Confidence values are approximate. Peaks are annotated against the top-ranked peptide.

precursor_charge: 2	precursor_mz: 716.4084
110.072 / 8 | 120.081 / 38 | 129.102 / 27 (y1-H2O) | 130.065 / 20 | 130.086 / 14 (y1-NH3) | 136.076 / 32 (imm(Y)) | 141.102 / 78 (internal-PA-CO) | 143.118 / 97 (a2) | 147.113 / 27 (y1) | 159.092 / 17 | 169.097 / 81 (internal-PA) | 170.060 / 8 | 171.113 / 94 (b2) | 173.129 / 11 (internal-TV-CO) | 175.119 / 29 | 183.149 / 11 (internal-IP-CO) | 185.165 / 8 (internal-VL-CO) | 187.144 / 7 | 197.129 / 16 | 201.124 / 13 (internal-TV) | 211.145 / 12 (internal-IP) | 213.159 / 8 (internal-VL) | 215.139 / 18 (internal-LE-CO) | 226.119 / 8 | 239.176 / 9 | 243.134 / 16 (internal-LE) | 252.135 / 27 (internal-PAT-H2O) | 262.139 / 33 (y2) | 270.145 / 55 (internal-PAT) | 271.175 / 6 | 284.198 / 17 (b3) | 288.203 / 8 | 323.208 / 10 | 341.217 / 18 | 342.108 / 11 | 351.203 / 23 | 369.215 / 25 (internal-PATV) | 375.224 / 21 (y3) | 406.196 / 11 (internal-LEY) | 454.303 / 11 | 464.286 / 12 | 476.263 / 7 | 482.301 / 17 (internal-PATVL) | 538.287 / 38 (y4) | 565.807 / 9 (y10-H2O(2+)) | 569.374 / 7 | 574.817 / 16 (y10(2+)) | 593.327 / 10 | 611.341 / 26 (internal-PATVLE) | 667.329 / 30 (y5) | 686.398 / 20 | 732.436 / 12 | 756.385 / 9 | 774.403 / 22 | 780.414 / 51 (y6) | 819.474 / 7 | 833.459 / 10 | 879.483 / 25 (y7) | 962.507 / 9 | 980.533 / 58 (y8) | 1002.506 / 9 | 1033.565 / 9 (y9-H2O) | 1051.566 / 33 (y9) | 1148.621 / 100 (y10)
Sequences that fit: {"GIIPATVLEYLDK": 0.99}
Mass error: +0.1 ppm
Backbone bonds with an ion: 11 of 12
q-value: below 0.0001
Organism: Glycine max

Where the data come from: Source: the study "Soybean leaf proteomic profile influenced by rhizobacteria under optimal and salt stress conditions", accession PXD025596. organism=Glycine max. Conditions of this sample: material: leaf; setting: growth chamber, vermiculite; time: 28 days after planting. For digestion, trypsin was used. Run on Q Exactive HF.